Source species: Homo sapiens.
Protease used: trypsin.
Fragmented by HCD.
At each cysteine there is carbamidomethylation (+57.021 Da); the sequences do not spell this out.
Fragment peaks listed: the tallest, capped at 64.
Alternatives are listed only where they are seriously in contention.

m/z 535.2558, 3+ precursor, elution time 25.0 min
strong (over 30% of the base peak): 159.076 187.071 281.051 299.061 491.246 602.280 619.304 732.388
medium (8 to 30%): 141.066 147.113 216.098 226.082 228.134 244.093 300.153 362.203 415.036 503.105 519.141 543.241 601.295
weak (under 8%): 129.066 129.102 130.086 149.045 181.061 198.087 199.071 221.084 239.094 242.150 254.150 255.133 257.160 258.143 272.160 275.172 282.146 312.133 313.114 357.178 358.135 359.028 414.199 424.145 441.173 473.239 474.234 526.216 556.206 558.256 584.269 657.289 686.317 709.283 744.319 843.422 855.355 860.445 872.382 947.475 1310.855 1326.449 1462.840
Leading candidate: DALNENSQLQESQK
Est. probability: 99%
Mods: none
Molecular formula: C64H106N20O28
Error: -1.9 ppm
Matched intensity: 64%
Bonds covered: 12 of 13
Taxon: Homo sapiens
Precursor neutral mass: 1602.746 Da
Order taken from the database: D1-A2
Fragment matches:
ion	m/z
y1	147.11
y2	275.17
y3	362.20
y4	491.25
y5	619.30
y6	732.39
y7	860.45
y8	947.48
b2	187.07
b3	300.15
b4	414.20
b5	543.24
b6	657.29
b7	744.32
b8	872.38
y1-H2O	129.10
y1-NH3	130.09
y2-H2O	257.16
y2-NH3	258.14
y4-H2O	473.24
y5-H2O	601.30
y5-NH3	602.28
y7-NH3	843.42
b3-H2O	282.15
b5-NH3	526.22
b8-NH3	855.36
a2	159.08
a3	272.16
int(SQ-H2O)	198.09
int(SQ)	216.10
int(NE-H2O)	226.08
int(LN)	228.13
int(QL)	242.15
int(NE)	244.09
int(LNE)	357.18
int(NEN)	358.14